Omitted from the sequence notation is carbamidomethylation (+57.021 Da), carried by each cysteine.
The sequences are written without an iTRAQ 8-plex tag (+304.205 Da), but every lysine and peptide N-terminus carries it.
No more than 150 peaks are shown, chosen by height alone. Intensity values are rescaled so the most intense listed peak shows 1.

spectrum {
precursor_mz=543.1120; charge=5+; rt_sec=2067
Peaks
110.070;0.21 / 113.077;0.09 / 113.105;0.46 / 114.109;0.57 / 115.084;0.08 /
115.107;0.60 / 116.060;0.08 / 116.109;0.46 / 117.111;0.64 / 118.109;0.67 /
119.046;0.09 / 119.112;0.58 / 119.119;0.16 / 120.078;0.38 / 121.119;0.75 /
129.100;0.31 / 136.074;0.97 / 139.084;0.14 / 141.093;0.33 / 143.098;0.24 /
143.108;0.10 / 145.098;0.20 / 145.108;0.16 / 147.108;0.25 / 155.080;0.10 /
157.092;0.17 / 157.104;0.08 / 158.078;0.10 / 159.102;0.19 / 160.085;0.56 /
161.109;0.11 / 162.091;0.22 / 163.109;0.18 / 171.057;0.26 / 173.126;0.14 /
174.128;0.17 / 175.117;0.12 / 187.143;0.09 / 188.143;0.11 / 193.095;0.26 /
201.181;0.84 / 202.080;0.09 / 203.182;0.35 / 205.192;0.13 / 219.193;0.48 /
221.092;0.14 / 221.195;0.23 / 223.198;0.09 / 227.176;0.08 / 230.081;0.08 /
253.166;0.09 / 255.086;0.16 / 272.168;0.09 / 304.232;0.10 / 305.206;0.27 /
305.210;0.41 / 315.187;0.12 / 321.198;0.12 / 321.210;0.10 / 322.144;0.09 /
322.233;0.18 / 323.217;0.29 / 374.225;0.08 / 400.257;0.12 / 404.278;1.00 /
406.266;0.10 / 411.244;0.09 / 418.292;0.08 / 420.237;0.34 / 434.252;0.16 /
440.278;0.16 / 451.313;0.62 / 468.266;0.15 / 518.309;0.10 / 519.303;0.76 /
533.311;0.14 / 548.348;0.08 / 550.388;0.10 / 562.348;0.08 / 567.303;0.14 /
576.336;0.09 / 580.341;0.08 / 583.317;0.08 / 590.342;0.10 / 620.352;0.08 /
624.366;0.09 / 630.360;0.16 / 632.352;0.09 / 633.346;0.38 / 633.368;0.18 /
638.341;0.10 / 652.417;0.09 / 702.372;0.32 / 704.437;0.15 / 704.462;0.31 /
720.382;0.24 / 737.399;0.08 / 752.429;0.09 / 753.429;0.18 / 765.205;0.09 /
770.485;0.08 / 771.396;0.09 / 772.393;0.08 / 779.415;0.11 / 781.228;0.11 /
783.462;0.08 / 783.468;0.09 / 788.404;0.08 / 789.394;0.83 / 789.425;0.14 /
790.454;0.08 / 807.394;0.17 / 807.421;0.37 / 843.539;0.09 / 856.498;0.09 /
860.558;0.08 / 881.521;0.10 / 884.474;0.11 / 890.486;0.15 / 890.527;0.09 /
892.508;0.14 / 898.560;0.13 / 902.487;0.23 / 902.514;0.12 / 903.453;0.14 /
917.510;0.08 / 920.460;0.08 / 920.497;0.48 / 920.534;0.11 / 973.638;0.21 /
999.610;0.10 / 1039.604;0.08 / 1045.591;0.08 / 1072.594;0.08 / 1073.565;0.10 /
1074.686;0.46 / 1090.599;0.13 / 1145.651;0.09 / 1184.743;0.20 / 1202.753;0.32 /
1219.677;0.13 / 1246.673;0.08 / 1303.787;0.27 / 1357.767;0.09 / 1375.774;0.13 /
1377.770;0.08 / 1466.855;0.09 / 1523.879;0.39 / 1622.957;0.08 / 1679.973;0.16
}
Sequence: VNNSSLIGVGYTQTLRPGVK - good
Mods: only the fixed ones
Error: -13.1 ppm
Share of listed intensity explained: 40%
Protein's organism: Mus musculus
Measured neutral mass: 2710.524 Da
Matched peaks:
- reporter, 113.11
- reporter, 114.11
- reporter, 115.11
- reporter, 116.11
- reporter, 117.11
- reporter, 118.11
- reporter, 119.11
- reporter, 119.12
- reporter, 121.12
- Imm-Y, 136.07
- tag ion, 305.21
- b1, 404.28
- y1, 451.31
- y2, 550.39
- b3, 632.35
- b4-NH3, 702.37
- y4, 704.46
- y11-H2O^2, 753.43
- b5-H2O, 788.40
- b5-NH3, 789.39
- y5-NH3, 843.54
- y5, 860.56
- b6-NH3, 902.49
- y6, 973.64
- b8-NH3, 1072.59
- y7, 1074.69
- y19-H2O^2, 1145.65
- y8-H2O, 1184.74
- y8, 1202.75
- y9, 1303.79
- y10, 1466.86
- y11, 1523.88
- y12, 1622.96
- y13, 1679.97

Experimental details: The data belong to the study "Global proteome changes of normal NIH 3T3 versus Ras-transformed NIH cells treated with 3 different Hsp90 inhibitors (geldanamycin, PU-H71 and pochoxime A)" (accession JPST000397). Sample source (organism): Mus musculus. The sample: material: cultured fibroblast cells; time: 24 h treatment; medium: DMEM with 10% fetal bovine serum; mixed in run: normal NIH-3T3 and Ras-transformed NIH-3T3 cells treated with vehicle (DMSO), geldanamycin, PU-H71 or pochoxime A. The digesting enzyme was trypsin. Data acquired on TripleTOF 5600.